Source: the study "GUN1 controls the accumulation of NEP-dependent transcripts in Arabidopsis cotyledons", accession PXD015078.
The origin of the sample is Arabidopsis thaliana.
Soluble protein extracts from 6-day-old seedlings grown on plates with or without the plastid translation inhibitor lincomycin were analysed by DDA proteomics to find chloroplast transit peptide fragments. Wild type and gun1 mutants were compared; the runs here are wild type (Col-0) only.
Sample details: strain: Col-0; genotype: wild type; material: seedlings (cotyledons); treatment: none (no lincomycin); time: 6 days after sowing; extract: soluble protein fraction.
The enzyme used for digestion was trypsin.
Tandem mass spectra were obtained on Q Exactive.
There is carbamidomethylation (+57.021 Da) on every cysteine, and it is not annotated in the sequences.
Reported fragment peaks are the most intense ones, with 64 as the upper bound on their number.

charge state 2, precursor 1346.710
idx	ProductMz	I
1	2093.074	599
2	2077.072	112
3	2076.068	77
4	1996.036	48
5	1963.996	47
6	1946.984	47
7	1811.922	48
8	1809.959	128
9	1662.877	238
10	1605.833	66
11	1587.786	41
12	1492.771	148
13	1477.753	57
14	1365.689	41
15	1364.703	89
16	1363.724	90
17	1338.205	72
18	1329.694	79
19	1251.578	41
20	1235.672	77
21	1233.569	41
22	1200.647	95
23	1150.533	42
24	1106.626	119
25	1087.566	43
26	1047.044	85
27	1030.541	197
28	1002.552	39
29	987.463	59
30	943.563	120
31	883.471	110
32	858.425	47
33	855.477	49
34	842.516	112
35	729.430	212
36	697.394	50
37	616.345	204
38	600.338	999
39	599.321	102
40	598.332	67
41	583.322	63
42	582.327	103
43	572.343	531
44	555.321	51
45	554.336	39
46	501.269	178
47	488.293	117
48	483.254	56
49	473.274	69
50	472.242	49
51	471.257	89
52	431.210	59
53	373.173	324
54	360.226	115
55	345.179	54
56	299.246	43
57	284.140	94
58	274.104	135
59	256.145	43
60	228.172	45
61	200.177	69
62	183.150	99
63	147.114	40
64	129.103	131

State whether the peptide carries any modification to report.
No, none.

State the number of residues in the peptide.
It contains 23 residues.

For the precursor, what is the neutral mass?
That works out to 2691.405 Da: (m/z − 1.00728) × 2.

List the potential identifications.
KVSGEVPWFGIEQEYTLLQQNVK
Probability correct: 0.99

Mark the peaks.
147.114 [y1] | 360.226 [y3] | 616.345 [y5] | 729.430 [y6] | 842.516 [y7] | 943.563 [y8] | 1106.626 [y9] | 1235.672 [y10] | 1363.724 [y11] | 1492.771 [y12] | 1662.877 [y14] | 1809.959 [y15] | 1996.036 [y16] | 2093.074 [y17] | 1047.044 [y17^2] | 228.172 [b2] | 501.269 [b5] | 600.338 [b6] | 697.394 [b7] | 883.471 [b8] | 1030.541 [b9] | 1087.566 [b10] | 1200.647 [b11] | 1329.694 [b12] | 1963.996 [b17] | 2077.072 [b18] | 129.103 [y1-H2O] | 471.257 [y4-NH3] | 599.321 [y5-NH3] | 2076.068 [y17-NH3] | 483.254 [b5-H2O] | 582.327 [b6-H2O] | 200.177 [a2] | 473.274 [a5] | 572.343 [a6] | 855.477 [a8] | 1002.552 [a9] | 1338.205 [precursor-NH3^2] | 256.145 [internal PW-CO] | 274.104 [internal SGE] | 284.140 [internal PW] | 373.173 [internal VSGE] | 431.210 [internal PWF]